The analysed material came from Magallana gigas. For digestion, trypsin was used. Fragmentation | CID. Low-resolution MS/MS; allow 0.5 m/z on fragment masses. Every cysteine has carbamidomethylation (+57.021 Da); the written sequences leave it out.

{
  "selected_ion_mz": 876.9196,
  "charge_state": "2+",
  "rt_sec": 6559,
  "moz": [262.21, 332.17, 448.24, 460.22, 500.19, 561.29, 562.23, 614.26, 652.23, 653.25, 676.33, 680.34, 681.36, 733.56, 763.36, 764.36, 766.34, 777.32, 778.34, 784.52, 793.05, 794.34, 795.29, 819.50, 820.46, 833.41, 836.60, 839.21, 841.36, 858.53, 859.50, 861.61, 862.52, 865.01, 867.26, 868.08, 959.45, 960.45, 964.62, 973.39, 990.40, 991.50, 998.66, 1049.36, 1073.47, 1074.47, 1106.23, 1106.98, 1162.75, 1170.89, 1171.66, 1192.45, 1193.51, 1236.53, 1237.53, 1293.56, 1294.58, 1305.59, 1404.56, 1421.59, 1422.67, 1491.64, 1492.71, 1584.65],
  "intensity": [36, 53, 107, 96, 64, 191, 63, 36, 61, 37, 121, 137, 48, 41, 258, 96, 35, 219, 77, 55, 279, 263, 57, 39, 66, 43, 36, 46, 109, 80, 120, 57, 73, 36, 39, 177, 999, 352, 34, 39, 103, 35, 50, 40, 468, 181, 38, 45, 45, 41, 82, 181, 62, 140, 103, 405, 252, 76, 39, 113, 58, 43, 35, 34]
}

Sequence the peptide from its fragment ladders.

Taking the precursor at m/z 876.9196 with its charge of 2+, we get a neutral mass of 1751.825 Da.

From a start of water plus a proton (19.018), the y ions read from the C-terminal end:
y2 262.21: +243.19 = a gap that may be D + K/Q, or E + N, or G + W, or R + S (this step gives no order)
y3 448.24: +186.03 = W
y4 561.29: +113.05 = L/I
y5 676.33: +115.04 = D
y6 763.36: +87.03 = S
y7 862.52: +99.16 = V
y8 959.45: +96.93 = P
y9 1073.47: +114.02 = N
y10 1236.53: +163.06 = Y
y11 1293.56: +57.03 = G
y12 1421.59: +128.03 = K/Q
y13 1584.65: +163.06 = Y
Last y -> MH+ (whole peptide): 168.18 = a gap that may be A + P (this step gives no order)

b ions: N-terminus first, starting mass one proton (1.007):
b ion 332.17: +331.16 = a gap, left open
b ion 460.22: +128.05 = K/Q
b ion 680.34: +220.12 = a gap that may be G + Y (this step gives no order)
b ion 794.34: +114.00 = N
b ion 990.40: +196.06 = a gap that may be P + V (this step gives no order)
b ion 1192.45: +202.05 = a gap that may be A + M, or D + S, or T + T (this step gives no order)
b ion 1305.59: +113.14 = L/I
b ion 1491.64: +186.05 = W
End of the b ladder to MH+ - H2O: 243.18 = a gap that may be D + K/Q, or E + N, or G + W, or R + S (this step gives no order)

Reading, N- to C-terminus: <168.18>Y(K/Q)GYNPVSDLW<243.19> (unresolved stretches are given as masses). Read L as L or I.

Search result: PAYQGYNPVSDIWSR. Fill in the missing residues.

PA weighs 168.090, for the gap of 168.18.
SR weighs 243.133, for the gap of 243.19.
Whole peptide: calculated 1751.827 Da, measured 1751.825.

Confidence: secure, 99%
Annotation:
* 262.21 = y2
* 448.24 = y3
* 561.29 = y4
* 676.33 = y5
* 763.36 = y6
* 862.52 = y7
* 959.45 = y8
* 1073.47 = y9
* 1236.53 = y10
* 1293.56 = y11
* 1421.59 = y12
* 1584.65 = y13
* 793.05 = y13^2
* 332.17 = b3
* 460.22 = b4
* 680.34 = b6
* 794.34 = b7
* 990.40 = b9
* 1192.45 = b11
* 1305.59 = b12
* 1491.64 = b13
* 1404.56 = y12-NH3
* 500.19 = b5-NH3
* 777.32 = b7-NH3
* 973.39 = b9-NH3
* 652.23 = a6
* 766.34 = a7
* 868.08 = parent-H2O^2
* 562.23 = y4+i
* 681.36 = b6+i
* 764.36 = y6+i
* 778.34 = b7-NH3+i
* 795.29 = b7+i
* 960.45 = y8+i
* 991.50 = b9+i
* 1074.47 = y9+i
* 1193.51 = b11+i
* 1237.53 = y10+i
* 1294.58 = y11+i
* 1422.67 = y12+i
* 1492.71 = b13+i